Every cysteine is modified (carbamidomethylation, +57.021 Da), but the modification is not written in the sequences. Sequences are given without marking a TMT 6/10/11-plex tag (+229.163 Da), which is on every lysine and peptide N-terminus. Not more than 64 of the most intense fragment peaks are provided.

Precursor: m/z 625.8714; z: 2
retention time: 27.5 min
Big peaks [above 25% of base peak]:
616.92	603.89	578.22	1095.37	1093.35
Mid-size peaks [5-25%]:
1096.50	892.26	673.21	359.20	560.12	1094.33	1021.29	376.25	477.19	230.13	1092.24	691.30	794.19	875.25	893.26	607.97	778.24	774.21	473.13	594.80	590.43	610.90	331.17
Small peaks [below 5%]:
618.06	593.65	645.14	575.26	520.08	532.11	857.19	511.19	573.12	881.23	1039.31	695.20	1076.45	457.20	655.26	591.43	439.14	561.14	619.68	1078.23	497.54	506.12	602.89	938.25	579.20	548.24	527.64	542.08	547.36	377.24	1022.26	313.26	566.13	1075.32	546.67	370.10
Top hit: ENSITTK
ID confidence: high, 99%
Modifications: only the fixed ones
Elemental formula: C48[13C]8H97N11[15N]2O18
Calculated monoisotopic mass: 1249.7284 Da
Explained intensity: 50%
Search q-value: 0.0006
Source protein: Pre-mRNA-splicing factor SLU7 (Slu7, Q8BHJ9)
Taxon: Mus musculus
Precursor neutral mass: 1249.728 Da
Matched peaks: 331.17 [a1], 359.20 [b1 or y1-NH3], 376.25 [y1], 377.24 [y1 iso1], 473.13 [b2], 477.19 [y2], 532.11 [a3], 542.08 [b3-H2O], 560.12 [b3], 578.22 [y3], 579.20 [y3 iso1], 616.92 [precursor-H2O 2+], 655.26 [b4-H2O], 673.21 [b4], 691.30 [y4], 774.21 [b5], 778.24 [y5], 875.25 [b6], 892.26 [y6], 893.26 [y6 iso1]

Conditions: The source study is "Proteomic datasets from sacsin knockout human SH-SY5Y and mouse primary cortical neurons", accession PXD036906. Species: Mus musculus. Digestion of the proteins employed trypsin. How were the ions fragmented? By CID. Fragments were measured at unit resolution, so match them within 0.5 m/z.